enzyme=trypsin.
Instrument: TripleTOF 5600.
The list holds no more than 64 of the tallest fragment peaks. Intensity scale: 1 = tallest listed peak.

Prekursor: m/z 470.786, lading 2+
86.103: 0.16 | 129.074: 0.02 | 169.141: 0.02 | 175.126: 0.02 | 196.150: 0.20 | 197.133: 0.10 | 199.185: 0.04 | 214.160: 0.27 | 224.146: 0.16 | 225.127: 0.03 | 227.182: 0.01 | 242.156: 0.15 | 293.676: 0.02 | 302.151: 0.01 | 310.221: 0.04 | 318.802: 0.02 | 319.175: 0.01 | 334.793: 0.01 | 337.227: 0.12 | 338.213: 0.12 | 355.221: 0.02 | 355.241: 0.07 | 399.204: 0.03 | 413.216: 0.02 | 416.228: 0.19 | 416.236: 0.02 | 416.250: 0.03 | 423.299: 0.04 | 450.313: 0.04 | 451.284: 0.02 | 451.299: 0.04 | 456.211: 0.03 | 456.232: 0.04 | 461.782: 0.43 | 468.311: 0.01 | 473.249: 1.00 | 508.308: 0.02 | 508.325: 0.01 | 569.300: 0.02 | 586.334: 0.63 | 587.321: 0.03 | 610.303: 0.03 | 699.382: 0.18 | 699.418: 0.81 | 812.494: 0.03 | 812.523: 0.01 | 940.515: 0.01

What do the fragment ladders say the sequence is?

Converting the precursor at m/z 470.786 (2+) to neutral mass gives 939.557 Da.

Start at 19.018 (water plus a proton) and follow the y series from the C-terminus:
y1 175.126: +156.108 = R
y3 319.175: +144.049 = a mass that would fit G + S
y4 416.228: +97.053 = P
y5 473.249: +57.021 = G
y6 586.334: +113.085 = L/I
y7 699.418: +113.084 = L/I
y8 812.494: +113.076 = L/I
MH+ minus the last y ion: 128.07 = Q

Reading from the N-terminal end, the b series starts at a proton (1.007):
b2 242.156: +241.149 = a mass that would fit L/I + Q
b3 355.241: +113.085 = L/I
b4 468.311: +113.070 = L/I

Sequence with mass gaps: QLLLGP[gap 144.049]R. Mass does not tell L from I, so L stands for either.

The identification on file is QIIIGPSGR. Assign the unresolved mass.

144.049 Da is SG, whose residues add up to 144.053.
The whole peptide comes to 939.550 Da, against 939.557 measured.

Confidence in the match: 99%
Interpreted peaks:
473.249 y5+
699.418 y7+
586.334 y6+
461.782 precursor-H2O++
214.160 a2+
416.228 y4+
224.146 b2-H2O+
242.156 b2+
338.213 b3-NH3+
337.227 b3-H2O+
355.241 b3+
450.313 b4-H2O+
456.211 y5-NH3+
812.494 y8+
399.204 y4-NH3+
225.127 b2-NH3+
175.126 y1+
451.284 b4-NH3+
293.676 y6++
569.300 y6-NH3+
508.308 b5-NH3+
319.175 y3+
468.311 b4+
302.151 y3-NH3+